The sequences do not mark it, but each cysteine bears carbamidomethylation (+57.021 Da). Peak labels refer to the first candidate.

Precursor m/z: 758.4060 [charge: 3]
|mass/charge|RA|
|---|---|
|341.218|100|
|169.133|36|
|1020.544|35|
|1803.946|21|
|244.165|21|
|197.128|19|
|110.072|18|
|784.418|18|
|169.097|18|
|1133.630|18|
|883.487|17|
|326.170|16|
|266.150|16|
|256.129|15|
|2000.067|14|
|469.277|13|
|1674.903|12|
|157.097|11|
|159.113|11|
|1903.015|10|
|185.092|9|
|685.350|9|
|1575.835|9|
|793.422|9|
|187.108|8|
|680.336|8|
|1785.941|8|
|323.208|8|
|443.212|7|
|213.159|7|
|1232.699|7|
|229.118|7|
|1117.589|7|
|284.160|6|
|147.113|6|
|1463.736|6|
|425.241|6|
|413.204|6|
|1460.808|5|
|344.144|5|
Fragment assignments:
110.072: immonium H
147.113: y1
157.097: internal SP-CO
159.113: a2
169.097: b2-H2O
169.133: internal PV-CO
185.092: internal SP
187.108: b2
197.128: internal PV
213.159: internal LV
229.118: internal VE
244.165: y2
256.129: b3-H2O
266.150: internal APP
284.160: internal SPV
323.208: y3-H2O
326.170: internal PVE
341.218: y3
344.144: internal EVD
413.204: internal SPVE
425.241: internal PVEV
443.212: internal VEVD
469.277: y5
685.350: y7
784.418: y8
883.487: y9
1020.544: y10
1133.630: y11
1232.699: y12
1460.808: y14
1575.835: y15
1674.903: y16
1785.941: y17-H2O
1803.946: y17
1903.015: y18
2000.067: y19
Putative peptide: VSSPVEVDDLVLHVVTDGAPPK
How sure: very high
Competing matches: none in contention
Elemental formula: C101H165N25O34; Calculated monoisotopic mass: 2272.1951 Da; Explained intensity: 95%; Bonds covered: 17 of 21; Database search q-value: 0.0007

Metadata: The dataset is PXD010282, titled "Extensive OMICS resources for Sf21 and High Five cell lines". The study covers Spodoptera frugiperda and Trichoplusia ni. Sample details: strain: Sf21; material: cells; extract: tryptic peptides, high pH reversed-phase prefractionated; method: MaxQuant Andromeda peak list, HCD FTMS. The sample was digested using trypsin. Fragment m/z values are singly charged equivalents where a charge could be assigned, and as recorded otherwise.